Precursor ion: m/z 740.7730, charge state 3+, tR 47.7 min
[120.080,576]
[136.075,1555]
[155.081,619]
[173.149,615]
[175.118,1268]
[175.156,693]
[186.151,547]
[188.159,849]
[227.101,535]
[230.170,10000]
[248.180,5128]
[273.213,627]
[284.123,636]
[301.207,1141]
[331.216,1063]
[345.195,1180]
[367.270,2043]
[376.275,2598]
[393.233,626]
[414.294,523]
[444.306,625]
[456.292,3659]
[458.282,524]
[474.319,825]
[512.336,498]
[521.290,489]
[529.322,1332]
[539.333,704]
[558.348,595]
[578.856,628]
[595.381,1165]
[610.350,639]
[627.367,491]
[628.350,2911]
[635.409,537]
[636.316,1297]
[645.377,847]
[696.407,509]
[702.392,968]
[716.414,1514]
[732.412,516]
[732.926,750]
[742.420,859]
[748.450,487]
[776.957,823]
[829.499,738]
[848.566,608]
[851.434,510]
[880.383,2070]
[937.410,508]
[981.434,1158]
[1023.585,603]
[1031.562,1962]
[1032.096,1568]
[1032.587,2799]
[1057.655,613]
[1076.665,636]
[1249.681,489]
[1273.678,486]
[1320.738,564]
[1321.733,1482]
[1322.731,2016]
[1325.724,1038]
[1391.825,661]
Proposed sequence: [TMT6plex]-TLNSAISDIEVDK[TMT6plex]K[TMT6plex]
Estimated confidence: very high
Modified residues: a TMT 6/10/11-plex tag on the N-terminus, a TMT 6/10/11-plex tag on K13 and a TMT 6/10/11-plex tag on K14; Chemical formula: C89[13C]12H173N20[15N]3O31; Calculated monoisotopic mass: 2219.2981 Da; Explained intensity: 39%; Protein match: Valine--tRNA ligase (VARS1, P26640); Precursor neutral mass: 2219.297 Da; Peptide ends: one end was not made by the enzyme; Order taken from the database: S7-D8
Fragment assignments:
230.17 → tag ion
331.22 → b1
367.27 → y2++
376.28 → y1
444.31 → b2
474.32 → y4++
558.35 → b3
595.38 → y6++
627.37 → b4-H2O
628.35 → b4-NH3
645.38 → b4
696.41 → y8++
716.41 → b5
829.50 → b6
848.57 → y3
1031.56 → b8
1076.67 → y5
1273.68 → b10
1391.83 → y8

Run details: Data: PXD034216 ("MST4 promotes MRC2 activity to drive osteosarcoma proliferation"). The sample under study is from Homo sapiens. Conditions of this sample: strain: SaOS-2; material: osteosarcoma cells; tmt mix: MST4 overexpression and empty vector control, three replicates each. The digesting enzyme was trypsin. Spectra were recorded on Orbitrap Fusion using HCD fragmentation.